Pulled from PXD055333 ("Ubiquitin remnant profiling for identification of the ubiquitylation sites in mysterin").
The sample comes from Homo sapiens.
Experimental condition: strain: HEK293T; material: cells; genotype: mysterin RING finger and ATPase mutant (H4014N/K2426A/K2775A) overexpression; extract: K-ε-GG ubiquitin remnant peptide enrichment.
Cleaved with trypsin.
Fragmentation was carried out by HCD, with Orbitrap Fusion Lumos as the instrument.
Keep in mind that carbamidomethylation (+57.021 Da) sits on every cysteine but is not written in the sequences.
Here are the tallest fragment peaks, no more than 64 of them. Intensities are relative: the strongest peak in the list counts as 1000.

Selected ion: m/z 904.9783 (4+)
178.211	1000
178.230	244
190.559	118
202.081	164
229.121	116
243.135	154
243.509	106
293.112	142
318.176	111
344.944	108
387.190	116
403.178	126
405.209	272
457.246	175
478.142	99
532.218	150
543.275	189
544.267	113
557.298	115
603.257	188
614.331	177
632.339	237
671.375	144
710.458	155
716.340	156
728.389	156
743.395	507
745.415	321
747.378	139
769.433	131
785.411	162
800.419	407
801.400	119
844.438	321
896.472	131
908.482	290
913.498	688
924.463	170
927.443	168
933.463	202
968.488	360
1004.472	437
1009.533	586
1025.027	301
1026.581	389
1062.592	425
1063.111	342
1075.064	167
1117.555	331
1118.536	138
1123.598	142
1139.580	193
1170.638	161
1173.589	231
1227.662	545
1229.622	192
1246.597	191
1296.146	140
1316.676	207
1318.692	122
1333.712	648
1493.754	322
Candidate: KLELSDNIISGGLEVLAEK[GG]CPNLTYLNLSGNK - 0.90
Mods: a diglycine remnant of ubiquitin on K19
Formula: C157H262N42O53S
Theoretical neutral mass: 3615.8818 Da
Cleavages seen: 15 of 31
Taxon: Homo sapiens
Ions assigned: 202.081 -> internal-SGG | 229.121 -> internal-EV | 243.135 -> internal-LE | 318.176 -> y3 | 403.178 -> internal-K[GG]C | 405.209 -> y4 | 457.246 -> b8^2 | 532.218 -> internal-EK[GG]C | 603.257 -> internal-AEK[GG]C | 614.331 -> b12^2 | 632.339 -> y6 | 728.389 -> y7-NH3 | 745.415 -> y7 | 747.378 -> y13^2 | 800.419 -> b7 | 896.472 -> b8-NH3 | 908.482 -> y8 | 913.498 -> b8 | 924.463 -> y15-NH3^2 | 968.488 -> y16^2 | 1009.533 -> y9 | 1025.027 -> y17^2 | 1026.581 -> b9 | 1062.592 -> b19^2 | 1170.638 -> b11 | 1227.662 -> b12 | 1296.146 -> y23^2 | 1316.676 -> y12-NH3 | 1333.712 -> y12 | 1493.754 -> y13